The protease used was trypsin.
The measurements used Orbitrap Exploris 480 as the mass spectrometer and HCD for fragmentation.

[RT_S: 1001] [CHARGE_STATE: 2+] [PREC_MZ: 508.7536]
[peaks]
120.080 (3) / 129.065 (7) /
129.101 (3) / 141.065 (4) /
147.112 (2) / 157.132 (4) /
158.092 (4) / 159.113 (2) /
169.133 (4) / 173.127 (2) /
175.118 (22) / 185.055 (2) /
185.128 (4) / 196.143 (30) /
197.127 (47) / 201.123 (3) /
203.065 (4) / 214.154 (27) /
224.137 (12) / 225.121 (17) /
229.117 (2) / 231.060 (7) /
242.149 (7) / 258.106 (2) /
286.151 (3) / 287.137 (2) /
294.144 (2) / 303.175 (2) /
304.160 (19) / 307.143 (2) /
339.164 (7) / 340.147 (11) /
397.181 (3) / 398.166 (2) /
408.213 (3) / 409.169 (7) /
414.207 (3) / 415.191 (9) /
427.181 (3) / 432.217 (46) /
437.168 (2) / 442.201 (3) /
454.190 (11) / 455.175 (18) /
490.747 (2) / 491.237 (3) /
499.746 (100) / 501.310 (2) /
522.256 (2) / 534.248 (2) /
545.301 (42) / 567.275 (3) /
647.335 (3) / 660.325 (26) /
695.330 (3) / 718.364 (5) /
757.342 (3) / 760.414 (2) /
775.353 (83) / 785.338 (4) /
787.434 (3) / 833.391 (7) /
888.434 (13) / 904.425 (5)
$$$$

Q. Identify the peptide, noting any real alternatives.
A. QLDDIQER
Assignment confidence: confident, 99%

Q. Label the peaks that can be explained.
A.
prec-H2O 2+: 499.746
y6: 775.353
y3: 432.217
y4: 545.301
a2: 214.154
y5: 660.325
y1: 175.118
y2: 304.160
b4-NH3: 455.175
b2-NH3: 225.121
y7: 888.434
b2-H2O: 224.137
b3-NH3: 340.147
b4-H2O: 454.190
y3-NH3: 415.191
b2: 242.149
DD internal: 231.060
b3-H2O: 339.164
DD-CO internal: 203.065
y1-NH3: 158.092
y3-H2O: 414.207
b5-H2O: 567.275
b6-H2O: 695.330
y6-H2O: 757.342
LD-CO internal: 201.123
y2-H2O: 286.151
LD internal: 229.117
QE internal: 258.106

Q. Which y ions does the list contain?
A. y1, y2, y3, y4, y5, y6 and y7.